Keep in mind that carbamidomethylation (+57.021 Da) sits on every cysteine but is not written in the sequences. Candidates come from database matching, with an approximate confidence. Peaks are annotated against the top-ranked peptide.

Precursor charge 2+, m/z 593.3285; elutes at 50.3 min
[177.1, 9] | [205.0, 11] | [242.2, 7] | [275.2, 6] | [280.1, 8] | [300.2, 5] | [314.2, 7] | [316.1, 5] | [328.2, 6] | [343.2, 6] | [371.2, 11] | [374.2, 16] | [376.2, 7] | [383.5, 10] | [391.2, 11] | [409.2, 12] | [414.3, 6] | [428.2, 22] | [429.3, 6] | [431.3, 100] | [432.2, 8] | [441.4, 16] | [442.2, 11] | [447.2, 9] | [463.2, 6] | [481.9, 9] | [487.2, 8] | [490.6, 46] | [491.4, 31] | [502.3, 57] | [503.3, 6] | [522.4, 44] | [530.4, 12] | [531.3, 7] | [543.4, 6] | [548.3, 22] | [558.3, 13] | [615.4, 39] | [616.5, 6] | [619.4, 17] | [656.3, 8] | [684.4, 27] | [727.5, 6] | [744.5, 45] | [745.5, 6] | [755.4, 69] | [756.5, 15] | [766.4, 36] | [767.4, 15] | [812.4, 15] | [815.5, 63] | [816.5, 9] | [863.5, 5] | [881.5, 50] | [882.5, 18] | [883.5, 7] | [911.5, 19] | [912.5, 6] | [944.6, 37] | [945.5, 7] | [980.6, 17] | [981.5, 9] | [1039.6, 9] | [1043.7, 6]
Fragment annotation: 242.2 (b3+), 275.2 (y2+), 343.2 (a4+), 371.2 (b4+), 374.2 (y3+), 431.3 (y4+), 432.2 (y4+ 13C), 442.2 (b5+), 502.3 (y5+), 503.3 (y5+ 13C), 522.4 (y10++), 543.4 (a6+), 615.4 (y6+), 616.5 (y6+ 13C), 656.3 (a7+), 684.4 (b7+), 744.5 (y7+), 745.5 (y7+ 13C), 755.4 (b8+), 756.5 (b8+ 13C), 812.4 (b9+), 815.5 (y8+), 816.5 (y8+ 13C), 911.5 (b10+), 912.5 (b10+ 13C), 944.6 (y9+), 945.5 (y9+ 13C), 1039.6 (b11+), 1043.7 (y10+)
Peptide candidates:
#1 AAVEAELAGVQK	firm
Modifications: none | Chemical formula: C51H88N14O18 | Mass error: +2.0 ppm | Matched intensity: 58% | Bonds covered: 10 of 11 | Order not shown by the fragments: none

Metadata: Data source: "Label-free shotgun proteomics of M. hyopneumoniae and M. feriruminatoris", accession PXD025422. The study's record names Mesomycoplasma hyopneumoniae 232 and Mycoplasma feriruminatoris. Sample conditions: strain: 232; material: cells; medium: Hayflick medium without glucose with 0.5% sodium pyruvate; time: 48 h growth. For digestion, trypsin was used. Spectra were acquired by CID fragmentation; the instrument was LTQ Orbitrap Velos. Fragment masses are of low resolution, good to about 0.5 m/z.